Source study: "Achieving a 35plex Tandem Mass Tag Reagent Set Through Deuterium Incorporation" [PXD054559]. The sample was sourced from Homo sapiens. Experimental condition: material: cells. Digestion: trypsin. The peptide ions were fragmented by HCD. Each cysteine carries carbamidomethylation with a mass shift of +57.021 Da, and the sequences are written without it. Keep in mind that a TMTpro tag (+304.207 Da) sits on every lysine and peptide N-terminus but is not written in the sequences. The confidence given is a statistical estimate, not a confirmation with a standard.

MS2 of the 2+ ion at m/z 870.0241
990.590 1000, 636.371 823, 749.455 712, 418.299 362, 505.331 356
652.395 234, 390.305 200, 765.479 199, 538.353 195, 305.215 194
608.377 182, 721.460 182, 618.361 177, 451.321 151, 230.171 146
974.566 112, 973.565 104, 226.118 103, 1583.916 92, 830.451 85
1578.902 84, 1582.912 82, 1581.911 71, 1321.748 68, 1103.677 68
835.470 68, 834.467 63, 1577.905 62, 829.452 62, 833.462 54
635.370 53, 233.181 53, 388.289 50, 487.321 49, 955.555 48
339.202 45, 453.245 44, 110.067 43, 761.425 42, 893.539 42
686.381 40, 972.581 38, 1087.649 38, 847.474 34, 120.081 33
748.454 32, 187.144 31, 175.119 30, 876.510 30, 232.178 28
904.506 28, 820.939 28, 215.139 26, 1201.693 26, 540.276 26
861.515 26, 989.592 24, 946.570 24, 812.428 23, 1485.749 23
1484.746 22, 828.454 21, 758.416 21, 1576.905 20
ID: ISMIPQLNSK (99%)
PTMs: only the fixed ones; Molecular formula: C65[13C]14H137N15[15N]4O21S; Theoretical neutral mass: 1738.0308 Da; Precursor error: +1.6 ppm; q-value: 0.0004; Protein match: G2/mitotic-specific cyclin-B2 (CCNB2, O95067); Residues: 376-385
Identified fragments:
226.118  int(PQ)
305.215  cleaved tag
339.202  int(IPQ)
390.305  a_1
418.299  b_1
451.321  y_1
453.245  int(PQLN)
487.321  b_2-H2O
505.331  b_2
538.353  y_2
540.276  int(PQLNS)
608.377  a_3
618.361  b_3-H2O
635.370  y_3-NH3
636.371  b_3
652.395  y_3
721.460  a_4
748.454  y_4-NH3
749.455  b_4
765.479  y_4
861.515  parent-NH3++
876.510  y_5-NH3
893.539  y_5
946.570  a_6
972.581  y_6-H2O
973.565  y_6-NH3
974.566  b_6
990.590  y_6
1087.649  b_7
1103.677  y_7
1201.693  b_8
1321.748  y_9